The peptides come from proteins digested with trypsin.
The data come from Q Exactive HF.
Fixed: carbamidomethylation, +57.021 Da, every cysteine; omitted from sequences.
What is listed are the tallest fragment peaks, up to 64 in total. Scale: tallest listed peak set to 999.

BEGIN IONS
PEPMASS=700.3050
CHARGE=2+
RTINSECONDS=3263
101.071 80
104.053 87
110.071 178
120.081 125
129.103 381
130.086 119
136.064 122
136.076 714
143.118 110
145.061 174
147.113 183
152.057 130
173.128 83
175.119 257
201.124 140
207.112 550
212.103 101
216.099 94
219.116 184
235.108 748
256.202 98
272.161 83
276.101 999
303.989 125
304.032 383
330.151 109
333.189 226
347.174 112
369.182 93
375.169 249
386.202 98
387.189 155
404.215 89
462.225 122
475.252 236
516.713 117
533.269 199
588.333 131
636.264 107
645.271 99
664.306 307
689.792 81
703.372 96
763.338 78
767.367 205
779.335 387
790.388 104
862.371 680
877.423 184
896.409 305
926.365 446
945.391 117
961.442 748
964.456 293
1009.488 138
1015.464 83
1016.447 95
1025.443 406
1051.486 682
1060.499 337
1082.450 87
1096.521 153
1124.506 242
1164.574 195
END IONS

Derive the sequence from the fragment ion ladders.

The precursor has m/z 700.3050 and charge 2+, which gives a neutral mass of 1398.595 Da.

The y ions, taken from the C-terminus, build up from water plus a proton (19.018):
y1 175.119: +156.101 = R
y3 333.189: +158.070 = perhaps A + S, or G + T (order unknown)
y4 462.225: +129.036 = E
y5 533.269: +71.044 = A
y6 664.306: +131.037 = M
y7 779.335: +115.029 = D
y8 926.365: +147.030 = M(+15.99)
y9 1025.443: +99.078 = V
y10 1124.506: +99.063 = V
What is left from the last y ion to MH+: 275.10 = perhaps M(+15.99) + Q (order unknown)

b series, N-terminal residue first, counted from a proton (1.007):
b? 276.101: +275.094 = perhaps M(+15.99) + Q (order unknown)
b? 375.169: +99.068 = V

The steps fix (275.094 Da)VVM[+15.9949]DMAE(158.070 Da)R, where a mass stands for residues that they leave open.

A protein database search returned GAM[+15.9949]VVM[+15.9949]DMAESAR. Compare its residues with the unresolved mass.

275.094 = GAM[+15.9949] (calculated 275.094)
158.070 = SA (calculated 158.069)
Total: 1398.594 Da calculated, 1398.595 Da from the precursor.

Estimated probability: 0.99
Peak labels: a2 (101.071) | imm M (104.053) | y1 (175.119) | b3-CH4SO (212.103) | b3 (276.101) | y3 (333.189) | a4 (347.174) | b4 (375.169) | y4 (462.225) | y5 (533.269) | y6 (664.306) | y7 (779.335) | y8-CH4SO (862.371) | y8 (926.365) | y9-CH4SO (961.442) | y9 (1025.443) | y10 (1124.506)